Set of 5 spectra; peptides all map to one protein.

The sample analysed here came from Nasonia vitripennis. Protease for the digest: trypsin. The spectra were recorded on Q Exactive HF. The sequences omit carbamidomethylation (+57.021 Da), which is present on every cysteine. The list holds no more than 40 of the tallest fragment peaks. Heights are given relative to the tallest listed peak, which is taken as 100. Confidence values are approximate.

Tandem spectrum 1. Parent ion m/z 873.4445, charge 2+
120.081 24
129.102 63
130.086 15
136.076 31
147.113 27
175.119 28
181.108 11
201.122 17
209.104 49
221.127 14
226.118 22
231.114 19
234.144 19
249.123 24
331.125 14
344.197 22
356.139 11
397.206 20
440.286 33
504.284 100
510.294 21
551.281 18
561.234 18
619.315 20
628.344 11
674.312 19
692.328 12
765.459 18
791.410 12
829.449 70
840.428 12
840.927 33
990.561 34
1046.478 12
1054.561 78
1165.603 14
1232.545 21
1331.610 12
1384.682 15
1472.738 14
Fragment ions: y1 = 147.113, y4 = 504.284, y5 = 619.315, y7 = 829.449, y9 = 1054.561, y12 = 1384.682, b2 = 249.123, b6 = 692.328, y1-H2O = 129.102, y1-NH3 = 130.086, y4-CH4SO = 440.286, y9-CH4SO = 990.561, y10-NH3 = 1165.603, b2-H2O = 231.114, b3-H2O = 344.197, b6-H2O = 674.312, a2 = 221.127, internal IS = 201.122, internal QP = 226.118, internal SDQ = 331.125, internal PQPID = 551.281, imm. F = 120.081
ID: FTISDQPQPIDPM[+15.9949]LK
Reliability: 99%

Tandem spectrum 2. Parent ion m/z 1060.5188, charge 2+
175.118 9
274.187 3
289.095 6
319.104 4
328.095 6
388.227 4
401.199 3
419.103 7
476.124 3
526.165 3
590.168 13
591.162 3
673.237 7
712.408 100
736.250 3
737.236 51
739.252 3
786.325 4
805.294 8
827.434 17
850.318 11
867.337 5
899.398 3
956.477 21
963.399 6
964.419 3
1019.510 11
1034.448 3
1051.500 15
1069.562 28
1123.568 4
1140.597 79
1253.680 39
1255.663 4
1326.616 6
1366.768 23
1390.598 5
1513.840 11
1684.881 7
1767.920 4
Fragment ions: y1 = 175.118, y2 = 274.187, y3 = 388.227, y6 = 712.408, y7 = 827.434, y8 = 956.477, y9 = 1069.562, y10 = 1140.597, y11 = 1253.680, y12 = 1366.768, y13 = 1513.840, b2 = 289.095, y10-NH3 = 1123.568, b3-NH3 = 419.103, b4-NH3 = 476.124, b5-NH3 = 590.168, b6-H2O = 736.250, b6-NH3 = 737.236, b7-NH3 = 850.318, b8-NH3 = 963.399, b9-NH3 = 1034.448, b12-H2O = 1390.598, p-H2O²⁺ = 1051.500, internal M[+15.9949]GN = 319.104
ID: QCM[+15.9949]GNFLIALEDPNLNVR
Reliability: 99%

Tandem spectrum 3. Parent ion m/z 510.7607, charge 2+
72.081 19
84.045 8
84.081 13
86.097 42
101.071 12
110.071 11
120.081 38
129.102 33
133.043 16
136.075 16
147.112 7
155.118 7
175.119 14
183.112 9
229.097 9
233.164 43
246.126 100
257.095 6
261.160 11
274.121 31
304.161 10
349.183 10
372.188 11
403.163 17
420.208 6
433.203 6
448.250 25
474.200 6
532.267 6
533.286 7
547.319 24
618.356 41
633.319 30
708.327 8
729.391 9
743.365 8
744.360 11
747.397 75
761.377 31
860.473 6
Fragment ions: y1 = 175.119, y3 = 349.183, y4 = 448.250, y5 = 547.319, y6 = 618.356, y7 = 747.397, b2 = 274.121, b3 = 403.163, b4 = 474.200, y7-H2O = 729.391, a1 = 133.043, a2 = 246.126, imm. V = 72.081, imm. E-H2O = 84.045, imm. L/I = 86.097
ID: CLEAVVSSR
Reliability: 99%

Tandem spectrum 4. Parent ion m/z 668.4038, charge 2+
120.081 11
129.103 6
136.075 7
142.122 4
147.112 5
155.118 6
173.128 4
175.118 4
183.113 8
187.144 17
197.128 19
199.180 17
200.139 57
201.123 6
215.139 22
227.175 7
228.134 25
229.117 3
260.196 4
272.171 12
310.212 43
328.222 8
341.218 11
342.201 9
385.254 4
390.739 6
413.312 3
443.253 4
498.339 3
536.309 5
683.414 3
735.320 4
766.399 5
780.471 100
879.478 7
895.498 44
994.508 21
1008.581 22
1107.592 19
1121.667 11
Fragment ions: y1 = 175.118, y2 = 272.171, y3 = 385.254, y4 = 498.339, y6 = 683.414, y7 = 780.471, y7²⁺ = 390.739, y8 = 895.498, y9 = 1008.581, y10 = 1121.667, b2 = 215.139, b3 = 328.222, b2-H2O = 197.128, b3-H2O = 310.212, a2 = 187.144, internal LI-CO = 199.180, internal ID-CO = 201.123, internal LI = 227.175, internal ID = 229.117, internal LID = 342.201
ID: LTLIDPANLLPR
Reliability: 99%
Probable second peptide in the scan: NLIDLTEFEIK/2 at m/z 667.86, with y1 = 147.112, b2 = 228.134, y2 = 260.196, b3 = 341.218, y4 = 536.309, y6 = 766.399, y7 = 879.478, y8 = 994.508, y9 = 1107.592

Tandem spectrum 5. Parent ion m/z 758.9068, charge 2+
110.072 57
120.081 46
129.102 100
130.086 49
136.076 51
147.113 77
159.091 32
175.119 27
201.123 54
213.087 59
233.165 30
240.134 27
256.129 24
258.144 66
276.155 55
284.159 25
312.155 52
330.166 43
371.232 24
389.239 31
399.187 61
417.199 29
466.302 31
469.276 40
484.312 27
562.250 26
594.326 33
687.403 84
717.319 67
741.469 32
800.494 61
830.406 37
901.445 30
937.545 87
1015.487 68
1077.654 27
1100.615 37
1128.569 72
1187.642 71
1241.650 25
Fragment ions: y1 = 147.113, y2 = 276.155, y3 = 389.239, y6 = 687.403, y7 = 800.494, y8 = 937.545, y8²⁺ = 469.276, y9 = 1100.615, y10 = 1187.642, y10²⁺ = 594.326, b3 = 330.166, b4 = 417.199, b6 = 717.319, b7 = 830.406, b8 = 901.445, b9 = 1015.487, b10 = 1128.569, b11 = 1241.650, y1-H2O = 129.102, y1-NH3 = 130.086, y2-H2O = 258.144, y3-H2O = 371.232, y4-H2O = 484.312, b2-H2O = 213.087, b3-H2O = 312.155, b4-H2O = 399.187, b5-H2O = 562.250, imm. H = 110.072, imm. Y = 136.076
ID: [+42.0106]-TSVSYHIANLLEK
Reliability: 99%

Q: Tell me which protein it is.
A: TATA-binding protein interacting (TIP20) domain-containing protein (A0A7M7G789).

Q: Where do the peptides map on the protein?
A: TSVSYHIANLLEK (2-14), CLEAVVSSR (357-365), LTLIDPANLLPR (961-972), FTISDQPQPIDPMLK (994-1008), QCMGNFLIALEDPNLNVR (1009-1026).

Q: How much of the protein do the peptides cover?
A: Sequence coverage is 5% (67 of 1236 residues).